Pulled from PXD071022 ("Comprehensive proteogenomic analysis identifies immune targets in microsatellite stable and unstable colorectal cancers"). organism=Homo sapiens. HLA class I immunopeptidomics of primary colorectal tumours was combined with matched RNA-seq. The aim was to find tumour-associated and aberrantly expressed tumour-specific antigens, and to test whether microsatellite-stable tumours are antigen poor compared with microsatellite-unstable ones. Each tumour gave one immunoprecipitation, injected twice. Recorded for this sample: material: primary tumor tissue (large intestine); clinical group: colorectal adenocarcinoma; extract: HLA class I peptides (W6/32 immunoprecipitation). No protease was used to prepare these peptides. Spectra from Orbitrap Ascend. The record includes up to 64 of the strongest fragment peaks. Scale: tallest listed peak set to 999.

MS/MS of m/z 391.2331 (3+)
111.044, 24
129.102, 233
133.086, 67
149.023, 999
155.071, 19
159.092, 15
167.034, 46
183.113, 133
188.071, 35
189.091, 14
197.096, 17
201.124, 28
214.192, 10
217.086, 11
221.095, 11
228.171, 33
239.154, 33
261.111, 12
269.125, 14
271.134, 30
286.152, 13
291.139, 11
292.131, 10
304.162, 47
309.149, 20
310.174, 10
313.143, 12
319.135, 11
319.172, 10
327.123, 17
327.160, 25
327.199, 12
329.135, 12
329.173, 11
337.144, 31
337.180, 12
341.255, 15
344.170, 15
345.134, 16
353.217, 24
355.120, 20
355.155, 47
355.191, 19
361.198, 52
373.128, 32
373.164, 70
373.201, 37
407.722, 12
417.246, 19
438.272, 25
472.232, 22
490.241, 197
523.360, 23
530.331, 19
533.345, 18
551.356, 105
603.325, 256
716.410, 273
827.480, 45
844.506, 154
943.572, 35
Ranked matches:
  EVVKILERW: confident, 99%
Elemental formula: C55H90N14O14 | Precursor error: +1.2 ppm | Intensity explained: 35% | Cleavages seen: 6 of 8 | Protein match: Membrane-associated phosphatidylinositol transfer protein 1 (PITPNM1, O00562) | Residues: 824-832 | Stretches of unproven order: E1-V2, R8-W9
Assigned peaks: 716.41 y5+, 603.33 y4+, 490.24 y3+, 844.51 y6+, 551.36 b5-H2O+, 361.20 y2+, 827.48 y6-NH3+, 943.57 y7+, 201.12 a2+, 438.27 b4-H2O+, 472.23 y3-H2O+, 341.26 int. VKI, 344.17 y2-NH3+, 159.09 immonium W, 310.17 b3-H2O+